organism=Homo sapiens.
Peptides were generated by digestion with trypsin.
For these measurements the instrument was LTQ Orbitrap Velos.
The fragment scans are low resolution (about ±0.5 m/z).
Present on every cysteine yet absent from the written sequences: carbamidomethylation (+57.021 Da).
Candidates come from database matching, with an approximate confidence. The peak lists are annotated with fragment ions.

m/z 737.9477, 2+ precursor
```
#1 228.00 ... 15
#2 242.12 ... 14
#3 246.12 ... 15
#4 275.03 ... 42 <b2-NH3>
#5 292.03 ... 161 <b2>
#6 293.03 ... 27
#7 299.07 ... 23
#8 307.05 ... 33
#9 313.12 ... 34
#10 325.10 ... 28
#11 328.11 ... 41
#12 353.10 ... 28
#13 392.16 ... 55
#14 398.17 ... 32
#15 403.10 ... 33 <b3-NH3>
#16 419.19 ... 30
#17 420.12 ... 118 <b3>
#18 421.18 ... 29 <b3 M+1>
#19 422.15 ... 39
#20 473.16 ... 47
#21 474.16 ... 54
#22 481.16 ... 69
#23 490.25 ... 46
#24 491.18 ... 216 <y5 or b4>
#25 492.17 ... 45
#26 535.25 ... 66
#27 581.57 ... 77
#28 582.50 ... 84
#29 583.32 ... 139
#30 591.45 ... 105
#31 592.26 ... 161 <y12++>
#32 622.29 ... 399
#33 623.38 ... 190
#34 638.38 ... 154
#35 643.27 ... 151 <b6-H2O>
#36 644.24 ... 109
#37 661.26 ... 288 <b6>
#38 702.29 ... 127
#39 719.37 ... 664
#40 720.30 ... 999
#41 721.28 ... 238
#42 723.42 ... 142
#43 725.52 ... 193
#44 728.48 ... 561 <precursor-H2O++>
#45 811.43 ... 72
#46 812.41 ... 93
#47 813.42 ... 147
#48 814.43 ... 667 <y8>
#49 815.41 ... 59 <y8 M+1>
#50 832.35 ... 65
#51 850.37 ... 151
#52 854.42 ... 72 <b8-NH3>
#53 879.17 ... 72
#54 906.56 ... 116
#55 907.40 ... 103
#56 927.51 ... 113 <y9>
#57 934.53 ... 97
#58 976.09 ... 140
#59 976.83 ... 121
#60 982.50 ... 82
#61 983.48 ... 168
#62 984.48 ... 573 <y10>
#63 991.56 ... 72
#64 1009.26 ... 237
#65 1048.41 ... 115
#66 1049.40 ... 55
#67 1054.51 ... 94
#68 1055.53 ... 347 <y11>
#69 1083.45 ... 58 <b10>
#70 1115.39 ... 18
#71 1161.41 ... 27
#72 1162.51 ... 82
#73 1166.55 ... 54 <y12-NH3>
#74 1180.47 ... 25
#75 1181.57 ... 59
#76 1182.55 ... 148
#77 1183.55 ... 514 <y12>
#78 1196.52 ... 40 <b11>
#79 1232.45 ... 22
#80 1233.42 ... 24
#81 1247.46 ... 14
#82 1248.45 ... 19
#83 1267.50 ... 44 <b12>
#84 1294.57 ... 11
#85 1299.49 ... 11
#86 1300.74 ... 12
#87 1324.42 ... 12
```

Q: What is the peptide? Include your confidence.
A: {"YQQAGLPLIVLAGK(+4)": 0.99}

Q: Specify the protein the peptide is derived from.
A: Cytoplasmic aconitate hydratase (ACO1, P21399), residues 759 to 772.

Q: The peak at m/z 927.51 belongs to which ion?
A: It is y9 at m/z 927.51: the last 9 residues (LPLIVLAGK), charge 1+.